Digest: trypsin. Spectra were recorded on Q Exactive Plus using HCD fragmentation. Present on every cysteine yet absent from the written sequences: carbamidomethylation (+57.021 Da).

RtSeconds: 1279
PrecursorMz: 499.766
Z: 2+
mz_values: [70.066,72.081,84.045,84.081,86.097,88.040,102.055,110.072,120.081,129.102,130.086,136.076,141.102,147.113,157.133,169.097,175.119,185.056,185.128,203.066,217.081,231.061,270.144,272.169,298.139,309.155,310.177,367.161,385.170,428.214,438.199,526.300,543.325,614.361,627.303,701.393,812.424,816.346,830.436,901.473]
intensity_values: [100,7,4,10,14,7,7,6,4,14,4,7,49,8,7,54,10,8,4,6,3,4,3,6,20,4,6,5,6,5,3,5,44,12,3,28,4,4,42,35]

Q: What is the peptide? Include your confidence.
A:
  PAESAPGTIR	secure

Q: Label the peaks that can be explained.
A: imm P at 70.066, imm E-H2O at 84.045, imm L/I at 86.097, imm E at 102.055, a2 at 141.102, b2 at 169.097, y1 at 175.119, int ES at 217.081, a3 at 270.144, y5++ at 272.169, b3 at 298.139, b4-H2O at 367.161, b4 at 385.170, b5-H2O at 438.199, y5-NH3 at 526.300, y5 at 543.325, y6 at 614.361, y7 at 701.393, y8-H2O at 812.424, y8 at 830.436, y9 at 901.473

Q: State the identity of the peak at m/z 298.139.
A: The signal at m/z 298.139 corresponds to b3, namely the first 3 residues (PAE), charge 1+.

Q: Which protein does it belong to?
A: nucleoside-diphosphate kinase (GL50803_0011301, A8BMG9, Giardia intestinalis), residues 95 to 104.